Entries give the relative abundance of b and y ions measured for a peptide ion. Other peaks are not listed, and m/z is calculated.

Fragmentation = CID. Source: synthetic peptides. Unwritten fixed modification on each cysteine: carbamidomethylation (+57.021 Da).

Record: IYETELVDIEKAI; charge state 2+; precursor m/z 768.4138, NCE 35
(702.87 1.00) b12^2+;
(688.39 0.51) y6;
(848.44 0.45) b7;
(1205.59 0.29) b10;
(1333.69 0.19) b11;
(1076.55 0.19) b9;
(1404.73 0.16) b12;
(900.54 0.16) y8;
(667.35 0.16) b11^2+;
(749.37 0.15) b6;
(787.46 0.15) y7;
(1259.67 0.15) y11;
(963.47 0.12) b8;
(1130.63 0.11) y10;
(636.29 0.11) b5;
(460.28 0.10) y4;
(331.23 0.09) y3;
(573.36 0.07) y5;
(1029.58 0.07) y9;
(277.15 0.06) b2;
(711.87 0.04) y12^2+;
(406.20 0.04) b3;
(507.24 0.03) b4;
(630.34 0.03) y11^2+;
(394.23 0.02) y7^2+;
(1422.74 0.01) y12;
(515.29 0.01) y9^2+

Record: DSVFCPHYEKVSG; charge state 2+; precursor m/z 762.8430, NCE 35
(681.81 1.00) b11^2+;
(682.34 1.00) y6;
(725.33 0.74) b12^2+;
(705.33 0.45) y12^2+;
(916.45 0.38) y8;
(706.29 0.37) b6;
(612.28 0.21) y10^2+;
(632.28 0.16) b10^2+;
(661.81 0.16) y11^2+;
(1076.48 0.15) y9;
(1223.55 0.13) y10;
(1135.45 0.12) b9;
(609.23 0.12) b5;
(1263.55 0.10) b10;
(302.13 0.10) b3;
(1006.41 0.08) b8;
(843.35 0.08) b7;
(519.28 0.08) y5;
(449.20 0.07) b4;
(538.75 0.07) y9^2+;
(390.23 0.07) y4;
(819.40 0.06) y7;
(568.23 0.06) b9^2+;
(410.20 0.05) y7^2+;
(422.18 0.02) b7^2+;
(262.14 0.02) y3;
(1362.61 0.01) b11;
(1322.62 0.01) y11

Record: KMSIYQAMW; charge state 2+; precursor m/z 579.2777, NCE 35
(953.46 1.00) b8;
(205.10 0.29) y1;
(822.42 0.24) b7;
(460.26 0.17) b4;
(698.30 0.15) y5;
(751.38 0.15) b6;
(336.14 0.12) y2;
(623.32 0.10) b5;
(535.23 0.08) y4;
(407.17 0.06) y3;
(477.23 0.06) b8^2+;
(411.71 0.02) b7^2+;
(898.41 0.02) y7;
(260.14 0.01) b2;
(811.38 0.01) y6;
(347.17 0.01) b3;
(1029.45 0.01) y8;
(376.19 0.01) b6^2+;
(312.16 0.01) b5^2+

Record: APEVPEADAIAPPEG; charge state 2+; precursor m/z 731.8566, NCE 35
(1064.53 1.00) b11;
(399.19 0.75) y4;
(993.49 0.28) b10;
(694.34 0.20) b7;
(470.22 0.20) y5;
(1066.51 0.14) y11;
(302.13 0.08) y3;
(397.21 0.04) b4;
(654.35 0.03) y7;
(880.40 0.02) b9;
(623.30 0.02) b6;
(583.31 0.02) y6;
(769.37 0.02) y8;
(809.37 0.02) b8;
(1161.58 0.01) b12;
(840.41 0.01) y9;
(298.14 0.01) b3;
(1165.57 0.01) y12;
(1258.63 0.01) b13;
(494.26 0.01) b5;
(969.45 0.01) y10;
(1294.62 0.01) y13

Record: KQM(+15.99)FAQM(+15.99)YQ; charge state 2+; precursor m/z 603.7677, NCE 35
(1060.46 1.00) b8;
(897.40 0.94) b7;
(750.36 0.73) b6;
(622.30 0.64) b5;
(457.18 0.59) y3;
(585.23 0.57) y4;
(310.14 0.52) y2;
(530.73 0.41) b8^2+;
(551.26 0.35) b4;
(803.34 0.30) y6;
(656.27 0.24) y5;
(404.20 0.22) b3;
(950.37 0.18) y7;
(449.20 0.16) b7^2+;
(276.14 0.06) b4^2+;
(257.16 0.04) b2;
(311.65 0.01) b5^2+;
(1078.43 0.01) y8